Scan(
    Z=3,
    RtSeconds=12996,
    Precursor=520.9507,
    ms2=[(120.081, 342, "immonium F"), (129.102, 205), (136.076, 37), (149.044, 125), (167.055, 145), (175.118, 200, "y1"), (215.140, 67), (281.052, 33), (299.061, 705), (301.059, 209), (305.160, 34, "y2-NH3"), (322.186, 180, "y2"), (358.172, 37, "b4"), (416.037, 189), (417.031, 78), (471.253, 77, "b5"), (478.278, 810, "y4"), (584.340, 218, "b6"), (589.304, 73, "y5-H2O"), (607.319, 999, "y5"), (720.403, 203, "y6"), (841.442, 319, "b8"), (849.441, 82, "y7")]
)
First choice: GN[+0.9840]GKIIQELEGVFR
ID confidence: strong
Mods: deamidation on N2; Formula: C69H113N19O22; Error: -0.3 ppm; Matched intensity: 67%; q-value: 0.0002; Stretches of unproven order: G1-K4, G11-V12

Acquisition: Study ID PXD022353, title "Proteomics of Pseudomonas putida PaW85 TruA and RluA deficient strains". Material from Pseudomonas putida KT2440 was analysed. The sample was digested using trypsin. Data acquired on LTQ Orbitrap XL.